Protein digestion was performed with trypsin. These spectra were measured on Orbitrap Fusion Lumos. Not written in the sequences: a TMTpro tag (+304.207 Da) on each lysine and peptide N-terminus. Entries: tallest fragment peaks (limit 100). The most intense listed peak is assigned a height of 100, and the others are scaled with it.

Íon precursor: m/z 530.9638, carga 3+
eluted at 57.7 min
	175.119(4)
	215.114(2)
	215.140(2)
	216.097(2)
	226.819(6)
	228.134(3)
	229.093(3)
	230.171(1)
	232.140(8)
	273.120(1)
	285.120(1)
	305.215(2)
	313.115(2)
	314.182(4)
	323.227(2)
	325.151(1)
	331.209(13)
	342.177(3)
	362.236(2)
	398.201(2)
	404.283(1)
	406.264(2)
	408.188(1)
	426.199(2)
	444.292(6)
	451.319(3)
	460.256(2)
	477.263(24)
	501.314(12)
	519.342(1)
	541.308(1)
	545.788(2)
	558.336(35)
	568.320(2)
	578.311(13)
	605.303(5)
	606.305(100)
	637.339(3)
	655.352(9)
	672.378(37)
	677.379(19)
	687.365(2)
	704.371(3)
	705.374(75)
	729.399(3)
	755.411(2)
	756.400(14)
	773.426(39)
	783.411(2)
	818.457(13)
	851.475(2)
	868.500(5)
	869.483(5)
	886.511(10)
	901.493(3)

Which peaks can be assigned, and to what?
175.119 = y1 +R | 232.140 = y2 +G | 331.209 = y3 +V | 444.292 = y4 +L | 501.314 = y5 +G | 558.336 = y6 +G | 672.378 = y7 +N | 773.426 = y8 +T | 886.511 = y9 +L | 362.236 = b1 +G | 477.263 = b2 +D | 606.305 = b3 +E | 705.374 = b4 +V | 818.457 = b5 +L | 215.114 = y2-NH3 | 314.182 = y3-NH3 | 541.308 = y6-NH3 | 655.352 = y7-NH3 | 755.411 = y8-H2O | 756.400 = y8-NH3 | 868.500 = y9-H2O | 869.483 = y9-NH3 | 687.365 = b4-H2O | 901.493 = b6-H2O | 578.311 = a3 | 677.379 = a4 | 215.140 = internal-LT | 216.097 = internal-TN | 228.134 = internal-GGL | 229.093 = internal-NGG | 273.120 = internal-TNG | 342.177 = internal-NGGL | 305.215 = cleaved tag

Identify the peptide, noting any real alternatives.
GDEVLTNGGLVGR (99%)

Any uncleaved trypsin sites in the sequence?
Zero.

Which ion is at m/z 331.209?
The identity of the m/z 331.209 peak is y3: the last 3 residues (VGR), charge 1+.